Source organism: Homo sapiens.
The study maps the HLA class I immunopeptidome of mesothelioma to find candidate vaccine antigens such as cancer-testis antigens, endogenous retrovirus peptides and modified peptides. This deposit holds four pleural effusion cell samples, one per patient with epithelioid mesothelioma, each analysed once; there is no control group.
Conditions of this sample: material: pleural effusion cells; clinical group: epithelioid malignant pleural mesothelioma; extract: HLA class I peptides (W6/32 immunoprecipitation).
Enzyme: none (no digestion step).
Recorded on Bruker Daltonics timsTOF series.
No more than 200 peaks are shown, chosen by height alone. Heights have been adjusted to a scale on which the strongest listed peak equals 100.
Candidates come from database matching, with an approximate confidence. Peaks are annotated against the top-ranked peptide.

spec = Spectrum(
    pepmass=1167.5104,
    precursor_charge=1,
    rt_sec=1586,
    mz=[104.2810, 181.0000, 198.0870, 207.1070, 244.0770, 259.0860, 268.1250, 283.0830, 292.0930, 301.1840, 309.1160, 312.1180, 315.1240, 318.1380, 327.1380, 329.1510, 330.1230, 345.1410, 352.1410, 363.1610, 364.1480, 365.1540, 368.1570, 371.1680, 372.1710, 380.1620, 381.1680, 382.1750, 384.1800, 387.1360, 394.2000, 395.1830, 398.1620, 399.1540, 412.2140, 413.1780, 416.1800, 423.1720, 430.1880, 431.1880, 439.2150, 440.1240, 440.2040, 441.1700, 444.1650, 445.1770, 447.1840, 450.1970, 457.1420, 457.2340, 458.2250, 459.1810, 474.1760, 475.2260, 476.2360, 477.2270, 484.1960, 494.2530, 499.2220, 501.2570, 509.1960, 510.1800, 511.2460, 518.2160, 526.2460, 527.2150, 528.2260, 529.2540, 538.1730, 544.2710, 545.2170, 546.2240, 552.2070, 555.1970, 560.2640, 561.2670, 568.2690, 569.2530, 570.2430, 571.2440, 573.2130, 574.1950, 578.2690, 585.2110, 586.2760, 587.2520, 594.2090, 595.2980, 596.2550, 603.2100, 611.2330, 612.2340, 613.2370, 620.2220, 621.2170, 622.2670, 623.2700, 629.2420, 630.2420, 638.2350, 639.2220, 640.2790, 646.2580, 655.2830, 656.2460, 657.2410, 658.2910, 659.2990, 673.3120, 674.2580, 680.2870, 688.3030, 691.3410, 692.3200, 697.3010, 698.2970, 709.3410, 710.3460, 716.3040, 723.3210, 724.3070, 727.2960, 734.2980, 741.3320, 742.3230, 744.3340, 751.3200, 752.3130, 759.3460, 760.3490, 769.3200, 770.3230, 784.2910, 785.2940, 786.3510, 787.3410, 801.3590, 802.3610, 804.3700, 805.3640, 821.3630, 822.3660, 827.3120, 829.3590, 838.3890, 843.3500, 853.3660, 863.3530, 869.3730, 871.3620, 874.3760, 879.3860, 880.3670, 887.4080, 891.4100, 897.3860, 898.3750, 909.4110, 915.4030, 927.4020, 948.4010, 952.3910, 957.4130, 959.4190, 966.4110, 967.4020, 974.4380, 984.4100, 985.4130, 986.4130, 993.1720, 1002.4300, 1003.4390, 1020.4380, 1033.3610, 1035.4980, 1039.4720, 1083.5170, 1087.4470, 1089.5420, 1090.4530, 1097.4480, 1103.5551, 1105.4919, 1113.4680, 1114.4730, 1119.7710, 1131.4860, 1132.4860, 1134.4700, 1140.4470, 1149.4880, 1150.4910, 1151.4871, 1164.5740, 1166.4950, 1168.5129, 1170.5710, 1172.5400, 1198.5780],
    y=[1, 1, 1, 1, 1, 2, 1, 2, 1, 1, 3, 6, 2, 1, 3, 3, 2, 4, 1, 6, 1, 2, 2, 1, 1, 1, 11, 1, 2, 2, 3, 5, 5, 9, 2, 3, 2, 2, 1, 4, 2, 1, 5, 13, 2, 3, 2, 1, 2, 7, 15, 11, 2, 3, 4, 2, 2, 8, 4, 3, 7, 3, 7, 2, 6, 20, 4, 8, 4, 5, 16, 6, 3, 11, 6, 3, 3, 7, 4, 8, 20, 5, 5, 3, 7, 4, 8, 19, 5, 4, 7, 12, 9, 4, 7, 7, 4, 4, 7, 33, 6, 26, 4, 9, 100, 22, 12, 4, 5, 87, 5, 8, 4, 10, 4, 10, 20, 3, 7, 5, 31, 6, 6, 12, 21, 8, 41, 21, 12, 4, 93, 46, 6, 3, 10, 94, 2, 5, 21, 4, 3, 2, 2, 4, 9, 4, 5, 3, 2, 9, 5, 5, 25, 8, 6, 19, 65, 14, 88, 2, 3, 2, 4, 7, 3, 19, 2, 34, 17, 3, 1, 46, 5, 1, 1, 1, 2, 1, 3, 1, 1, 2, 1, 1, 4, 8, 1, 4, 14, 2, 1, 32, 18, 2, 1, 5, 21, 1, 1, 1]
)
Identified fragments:
- y3 +QSF, 381.1680
- y4 +L, 494.2530
- y5 +T, 595.2980
- y6 +N, 709.3410
- y7 +E, 838.3890
- y8 +A, 909.4110
- b2 +EE, 259.0860
- b3 +A, 330.1230
- b4 +E, 459.1810
- b5 +N, 573.2130
- b6 +T, 674.2580
- b7 +L, 787.3410
- b8 +Q, 915.4030
- b9 +S, 1002.4300
- y3-18, 363.1610
- y5-17, 578.2690
- y6-18, 691.3410
- y6-17, 692.3200
- y7-17, 821.3630
- y8-18, 891.4100
- y9-18, 1020.4380
- b5-18, 555.1970
- b6-18, 656.2460
- b6-17, 657.2410
- b7-18, 769.3200
- b8-18, 897.3860
- b8-17, 898.3750
- b9-18, 984.4100
- a5, 545.2170
- a6, 646.2580
- a7, 759.3460
- a8, 887.4080
- a9, 974.4380
- prec-18, 1149.4880
- AEN internal, 315.1240
- ENT internal, 345.1410
- AENT internal, 416.1800
- EAEN internal, 444.1650
- NTLQ internal, 457.2340
- ENTL internal, 458.2250
- y3 M+1, 382.1750
- a5 M+1, 546.2240
- y6 M+1, 710.3460
- a7 M+1, 760.3490
- b7-18 M+1, 770.3230
- y7-17 M+1, 822.3660
- b9-18 M+1, 985.4130
- b9-18 M+2, 986.4130
- b9 M+1, 1003.4390
- prec-18 M+1, 1150.4910
- prec-18 M+2, 1151.4871
ID: EEAENTLQSF
Est. probability: 0.99
Mods: none
Elemental formula: C49H74N12O21
Calculated monoisotopic mass: 1166.5091 Da
Error: -5.2 ppm
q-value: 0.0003
From protein: Vimentin (VIM, P08670)
Residues whose order the peaks leave open: none